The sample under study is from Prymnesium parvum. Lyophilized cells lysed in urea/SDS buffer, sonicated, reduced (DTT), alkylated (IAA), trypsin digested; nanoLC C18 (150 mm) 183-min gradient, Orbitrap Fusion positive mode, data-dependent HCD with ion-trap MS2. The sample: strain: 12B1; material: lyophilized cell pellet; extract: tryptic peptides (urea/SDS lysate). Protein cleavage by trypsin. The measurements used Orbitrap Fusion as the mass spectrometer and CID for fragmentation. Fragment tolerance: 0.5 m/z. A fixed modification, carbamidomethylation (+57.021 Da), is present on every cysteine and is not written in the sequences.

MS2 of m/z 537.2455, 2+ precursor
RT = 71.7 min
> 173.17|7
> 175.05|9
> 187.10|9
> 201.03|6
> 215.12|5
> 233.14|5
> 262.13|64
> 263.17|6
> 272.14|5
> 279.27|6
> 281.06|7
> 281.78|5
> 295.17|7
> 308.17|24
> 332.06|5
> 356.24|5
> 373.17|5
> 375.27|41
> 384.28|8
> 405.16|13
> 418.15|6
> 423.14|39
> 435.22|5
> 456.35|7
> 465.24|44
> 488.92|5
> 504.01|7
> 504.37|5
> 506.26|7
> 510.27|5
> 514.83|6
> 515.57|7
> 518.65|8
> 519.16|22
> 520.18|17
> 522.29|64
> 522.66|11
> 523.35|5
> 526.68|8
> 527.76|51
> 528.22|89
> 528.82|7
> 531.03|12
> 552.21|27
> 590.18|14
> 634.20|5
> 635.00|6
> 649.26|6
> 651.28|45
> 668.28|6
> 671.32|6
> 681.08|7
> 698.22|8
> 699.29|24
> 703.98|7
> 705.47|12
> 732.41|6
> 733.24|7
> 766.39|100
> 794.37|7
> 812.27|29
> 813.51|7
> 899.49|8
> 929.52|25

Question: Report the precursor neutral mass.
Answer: 1072.476 Da = 2 × (m/z − 1.00728).

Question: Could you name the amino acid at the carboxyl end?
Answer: The residue is arginine (R).

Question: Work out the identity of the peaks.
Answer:
y1 +R: 175.05
y2 +S: 262.13
y3 +L: 375.27
y4 +F: 522.29
y5 +E: 651.28
y6 +D: 766.39
y7 +Y: 929.52
y7^2: 465.24
b3 +SGY: 308.17
b4 +D: 423.14
b5 +E: 552.21
b6 +F: 699.29
b7 +L: 812.27
b8 +S: 899.49
y4-H2O: 504.37
b4-H2O: 405.16
b7-H2O: 794.37
a6: 671.32
parent-H2O^2: 528.22

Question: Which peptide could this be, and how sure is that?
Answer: SGYDEFLSR, high

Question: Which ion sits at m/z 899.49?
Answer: m/z 899.49 is due to b8, that is, the first 8 residues (SGYDEFLS), charge 1+.

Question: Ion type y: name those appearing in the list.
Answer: y1, y2, y3, y4, y5, y6 and y7.